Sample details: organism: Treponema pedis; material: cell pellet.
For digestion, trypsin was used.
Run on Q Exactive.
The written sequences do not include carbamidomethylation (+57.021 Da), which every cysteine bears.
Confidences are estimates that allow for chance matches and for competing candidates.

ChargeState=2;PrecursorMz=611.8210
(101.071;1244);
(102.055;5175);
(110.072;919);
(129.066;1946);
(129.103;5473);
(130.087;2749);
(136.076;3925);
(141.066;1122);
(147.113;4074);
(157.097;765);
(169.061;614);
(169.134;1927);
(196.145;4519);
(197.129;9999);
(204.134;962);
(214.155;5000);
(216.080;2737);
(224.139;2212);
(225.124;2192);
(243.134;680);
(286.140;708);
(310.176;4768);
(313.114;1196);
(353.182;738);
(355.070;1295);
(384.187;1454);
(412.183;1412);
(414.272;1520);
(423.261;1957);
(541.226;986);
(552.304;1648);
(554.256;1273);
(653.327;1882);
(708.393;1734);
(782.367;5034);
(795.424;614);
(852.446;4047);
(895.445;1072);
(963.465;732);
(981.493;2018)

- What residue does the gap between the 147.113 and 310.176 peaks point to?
  Peak-to-peak difference 163.063; matches tyrosine (Y), residue mass 163.063.

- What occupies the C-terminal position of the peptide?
  K, lysine.

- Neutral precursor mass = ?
  1221.627 Da, i.e. (m/z − 1.00728) × 2.

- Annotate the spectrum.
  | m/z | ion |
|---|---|
| 147.113 | y1 +K |
| 310.176 | y2 +Y |
| 423.261 | y3 +L |
| 552.304 | y4 +E |
| 708.393 | y6 +GV |
| 795.424 | y7 +S |
| 852.446 | y8 +G |
| 981.493 | y9 +E |
| 129.103 | y1-18 |
| 130.087 | y1-17 |
| 224.139 | b2-18 |
| 225.124 | b2-17 |
| 353.182 | b3-18 |
| 554.256 | b6-18 |
| 653.327 | b7-18 |
| 782.367 | b8-18 |
| 895.445 | b9-18 |
| 101.071 | a1 |
| 214.155 | a2 |
| 157.097 | internal-GV |
| 243.134 | internal-LE |
| 286.140 | internal-GVE |
| 102.055 | imm E |
| 136.076 | imm Y |

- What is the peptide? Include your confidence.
  QLEGSGVELYK
Reliability: very strong
Also possible: none

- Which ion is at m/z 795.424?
  The peak at m/z 795.424 is assigned to y7, which represents the last 7 residues (SGVELYK), charge 1+.

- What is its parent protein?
  Peptidase, M24 (TPE_1651, S6A0D7, Treponema pedis), residues 81 to 91.